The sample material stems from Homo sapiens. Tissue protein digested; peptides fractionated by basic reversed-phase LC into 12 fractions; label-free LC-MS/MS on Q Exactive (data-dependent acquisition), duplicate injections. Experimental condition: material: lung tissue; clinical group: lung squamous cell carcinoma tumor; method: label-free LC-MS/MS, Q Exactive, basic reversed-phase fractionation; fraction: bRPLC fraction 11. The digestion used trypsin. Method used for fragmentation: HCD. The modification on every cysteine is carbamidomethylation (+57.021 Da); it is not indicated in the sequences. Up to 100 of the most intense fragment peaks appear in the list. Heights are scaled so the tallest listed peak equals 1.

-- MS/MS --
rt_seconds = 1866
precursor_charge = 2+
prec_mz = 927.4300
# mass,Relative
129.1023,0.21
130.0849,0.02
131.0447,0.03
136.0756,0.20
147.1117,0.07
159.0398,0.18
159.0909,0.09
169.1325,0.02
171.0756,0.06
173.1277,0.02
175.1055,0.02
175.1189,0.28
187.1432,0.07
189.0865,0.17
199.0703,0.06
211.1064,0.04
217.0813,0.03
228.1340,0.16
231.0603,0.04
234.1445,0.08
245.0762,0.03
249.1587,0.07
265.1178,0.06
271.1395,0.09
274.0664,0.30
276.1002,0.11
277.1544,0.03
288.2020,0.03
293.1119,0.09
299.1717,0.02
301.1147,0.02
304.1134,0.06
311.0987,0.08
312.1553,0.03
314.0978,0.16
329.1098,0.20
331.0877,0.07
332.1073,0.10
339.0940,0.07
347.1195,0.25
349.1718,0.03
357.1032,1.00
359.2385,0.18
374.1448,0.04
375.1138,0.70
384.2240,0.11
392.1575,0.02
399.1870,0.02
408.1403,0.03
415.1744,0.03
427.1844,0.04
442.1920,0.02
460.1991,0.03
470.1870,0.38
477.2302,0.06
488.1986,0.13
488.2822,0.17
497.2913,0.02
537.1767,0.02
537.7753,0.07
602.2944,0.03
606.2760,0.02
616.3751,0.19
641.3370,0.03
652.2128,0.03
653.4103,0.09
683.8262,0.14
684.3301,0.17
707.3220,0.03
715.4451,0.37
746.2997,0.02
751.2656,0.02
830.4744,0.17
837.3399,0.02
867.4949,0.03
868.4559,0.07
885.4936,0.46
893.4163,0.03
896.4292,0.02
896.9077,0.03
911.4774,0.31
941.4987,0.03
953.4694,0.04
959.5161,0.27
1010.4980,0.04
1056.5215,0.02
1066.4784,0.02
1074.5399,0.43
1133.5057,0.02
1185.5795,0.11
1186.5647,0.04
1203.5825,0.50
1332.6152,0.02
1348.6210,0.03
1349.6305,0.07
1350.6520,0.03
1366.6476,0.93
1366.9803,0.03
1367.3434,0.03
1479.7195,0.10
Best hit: (+43.01)-DDTIYEDEDVKEAIR (0.90)
Modifications: carbamylation on the N-terminus; Formula: C77H120N20O33; Theoretical neutral mass: 1852.8327 Da; Explained intensity: 68%; Bond coverage: 14 of 14; Protein: Cytochrome b-c1 complex subunit 7 (UQCRB, P14927); Taxon: Homo sapiens; Precursor neutral mass: 1852.845 Da; Order not shown by the fragments: none
Peak identities: 131.0447 = a1 | 136.0756 = imm. Y | 159.0398 = b1 | 175.1189 = y1 | 189.0865 = internal-DT-CO | 199.0703 = internal-DT-H2O | 217.0813 = internal-DT | 245.0762 = internal-ED | 249.1587 = internal-IY-CO | 265.1178 = internal-YE-CO | 274.0664 = b2 | 277.1544 = internal-IY | 288.2020 = y2 | 293.1119 = internal-YE | 347.1195 = a3 | 357.1032 = b3-H2O | 359.2385 = y3 | 375.1138 = b3 | 408.1403 = internal-YED | 460.1991 = a4 | 470.1870 = b4-H2O | 488.1986 = b4 | 488.2822 = y4 | 537.7753 = y9++ | 602.2944 = y10++ | 616.3751 = y5 | 683.8262 = y11++ | 684.3301 = y11++ iso1 | 715.4451 = y6 | 830.4744 = y7 | 941.4987 = y8-H2O | 959.5161 = y8 | 1056.5215 = y9-H2O | 1074.5399 = y9 | 1185.5795 = y10-H2O | 1186.5647 = y10-NH3 | 1203.5825 = y10 | 1349.6305 = y11-NH3 | 1366.6476 = y11 | 1479.7195 = y12